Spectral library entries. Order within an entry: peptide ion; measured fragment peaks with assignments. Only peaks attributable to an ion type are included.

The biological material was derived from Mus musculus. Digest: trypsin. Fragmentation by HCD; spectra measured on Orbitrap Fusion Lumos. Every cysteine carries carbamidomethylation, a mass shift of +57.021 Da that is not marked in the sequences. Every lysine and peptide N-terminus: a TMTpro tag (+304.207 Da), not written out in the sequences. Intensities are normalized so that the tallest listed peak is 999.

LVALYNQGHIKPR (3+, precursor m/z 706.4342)
110.071	404	imm H
136.076	371	imm Y
175.119	303	y1
272.172	525	y2
305.215	949	intact tag
390.304	333	a1
418.299	999	b1
517.367	592	b2
588.404	754	b3
700.758	206	parent-NH3+++
701.490	668	b4
704.474	337	y3
817.554	279	y4
850.501	274	y12++
864.553	294	b5
954.621	200	y5
978.598	211	b6
1011.639	542	y6
1139.697	330	y7
1253.739	652	y8
1416.802	607	y9
1529.885	324	y10
1600.926	442	y11
1699.995	209	y12
Estimated confidence: 99%

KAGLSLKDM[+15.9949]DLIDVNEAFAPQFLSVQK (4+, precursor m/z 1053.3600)
120.081	187	imm F
226.119	839	internal PQ
305.215	185	intact tag
373.188	636	internal PQF
451.321	780	y1
486.273	171	internal PQFL
562.352	334	y2-NH3
579.380	999	y2
663.394	227	b10+++
663.730	307	b10+++ 13C
678.449	426	y3
737.516	176	b1
738.787	187	b12+++
765.480	917	y4
777.123	292	b13+++
777.460	455	b13+++ 13C
848.162	145	b15+++
848.502	374	b15+++ 13C
863.556	255	b8++
878.570	380	y5
891.186	310	b16+++
891.514	807	b16+++ 13C
914.856	246	b17+++
994.590	224	b10++
1025.631	242	y6
1107.676	212	b12++
1165.184	227	b13++
1250.743	463	y8
Estimated confidence: 99%

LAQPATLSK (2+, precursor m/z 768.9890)
305.215	320	intact tag
390.303	223	a1
418.299	546	b1
451.321	366	y1
489.336	557	b2
538.353	312	y2
589.400	195	a3
617.395	779	b3
651.435	121	y3
752.484	232	y4
785.484	118	b5
920.577	999	y6
1031.599	139	y7-NH3
1048.635	109	y7
1086.649	100	b8
1119.667	101	y8
Estimated confidence: 99%

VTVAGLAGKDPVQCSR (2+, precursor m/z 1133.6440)
175.119	286	y1
201.123	50	internal TV
305.215	98	intact tag
376.288	109	a1
404.283	229	b1
487.320	32	b2-H2O
505.331	133	b2
550.241	30	y4
576.406	37	a3
604.397	72	b3
675.437	47	b4
729.338	51	y6-NH3
732.458	62	b5
746.363	999	y6
845.542	40	b6
1421.742	30	y10
1520.933	41	b10
1521.928	76	b10 13C
Estimated confidence: 99%

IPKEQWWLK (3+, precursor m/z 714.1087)
159.092	78	imm W
305.215	548	intact tag
390.304	519	a1
418.299	999	b1
451.321	680	y1
538.852	94	b4++
564.405	372	y2
602.882	147	b5++
695.922	136	b6++
750.486	238	y3
787.466	101	internal PKEQ
788.963	74	b7++
789.465	93	b7++ 13C
862.014	309	y8++
862.517	522	y8++ 13C
936.564	112	y4
973.548	71	internal PKEQW
Estimated confidence: 99%

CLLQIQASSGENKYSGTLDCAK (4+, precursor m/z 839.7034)
136.076	185	imm Y
242.150	208	internal LQ
305.215	166	intact tag
451.321	573	y1
465.246	211	b1
522.359	304	y2
578.331	631	b2
682.389	256	y3
691.415	575	b3
797.416	245	y4
819.474	999	b4
932.555	299	b5
1113.071	168	y15++
1148.593	163	y16++
Estimated confidence: 99%